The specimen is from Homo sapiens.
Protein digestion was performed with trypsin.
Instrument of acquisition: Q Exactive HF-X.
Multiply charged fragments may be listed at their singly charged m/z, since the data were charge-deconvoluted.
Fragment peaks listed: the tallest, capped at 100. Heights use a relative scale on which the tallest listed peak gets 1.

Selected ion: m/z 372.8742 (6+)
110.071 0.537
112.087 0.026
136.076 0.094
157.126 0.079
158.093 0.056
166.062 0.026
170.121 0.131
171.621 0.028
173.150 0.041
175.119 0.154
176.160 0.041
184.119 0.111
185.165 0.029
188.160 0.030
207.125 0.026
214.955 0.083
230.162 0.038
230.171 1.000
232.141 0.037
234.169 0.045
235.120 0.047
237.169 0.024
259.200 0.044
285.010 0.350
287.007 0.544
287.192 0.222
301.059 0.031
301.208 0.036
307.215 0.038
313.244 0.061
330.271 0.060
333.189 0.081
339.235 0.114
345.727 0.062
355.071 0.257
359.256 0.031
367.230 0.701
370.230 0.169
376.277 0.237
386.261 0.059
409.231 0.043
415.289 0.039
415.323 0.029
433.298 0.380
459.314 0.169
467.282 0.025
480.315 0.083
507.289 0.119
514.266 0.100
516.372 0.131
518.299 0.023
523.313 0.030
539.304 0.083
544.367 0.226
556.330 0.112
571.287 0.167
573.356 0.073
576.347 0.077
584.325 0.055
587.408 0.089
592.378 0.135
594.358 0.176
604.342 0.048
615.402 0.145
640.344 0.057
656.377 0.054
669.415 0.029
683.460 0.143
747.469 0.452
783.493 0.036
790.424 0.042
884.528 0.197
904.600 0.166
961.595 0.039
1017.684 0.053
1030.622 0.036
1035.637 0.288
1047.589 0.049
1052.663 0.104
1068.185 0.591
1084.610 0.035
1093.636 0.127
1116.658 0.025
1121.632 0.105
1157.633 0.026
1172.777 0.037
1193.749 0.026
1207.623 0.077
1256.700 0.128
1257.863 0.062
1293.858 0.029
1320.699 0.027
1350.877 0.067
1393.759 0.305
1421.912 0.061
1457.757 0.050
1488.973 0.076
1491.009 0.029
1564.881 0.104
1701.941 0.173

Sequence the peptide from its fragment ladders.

For precursor m/z 372.8742 and charge 6+: neutral mass 2231.202 Da.

Take water plus a proton (19.018) as the start and read the y series from the C-terminus:
y1 175.119: +156.101 = R
y2 232.141: +57.022 = G
y3 333.189: +101.048 = T
y5 747.469: +414.280 = a mass that would fit G + K(+229.16)
y6 884.528: +137.059 = H
y7 1047.589: +163.061 = Y
y8 1207.623: +160.034 = C(+57.02)
y9 1564.881: +357.258 = K(+229.16)
y10 1701.941: +137.060 = H
What is left from the last y ion to MH+: 530.27 = a mass that would fit D + W, after taking off the terminal +229.16

From these steps alone: <530.27>HK(tmt)C(cam)YH<414.280>TGR.

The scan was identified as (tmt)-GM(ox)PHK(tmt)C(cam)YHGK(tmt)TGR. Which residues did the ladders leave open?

530.27 Da is (tmt)-GM(ox)P, whose residues add up to 530.273.
414.280 Da is GK(tmt), whose residues add up to 414.279.
Peptide mass: 2231.202 Da (calculated).

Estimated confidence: 99%
Peak assignments:
110.071  imm H
112.087  imm R-NH3
136.076  imm Y
158.093  y1-NH3
175.119  y1
230.171  tag ion
232.141  y2
259.200  a1
287.192  b1
333.189  y3
345.727  y4^2
370.230  b2-CH4SO
467.282  b3-CH4SO
604.342  b4-CH4SO
747.469  y5
884.528  y6
961.595  b5-CH4SO
1047.589  y7
1121.632  b6-CH4SO
1207.623  y8
1564.881  y9
1701.941  y10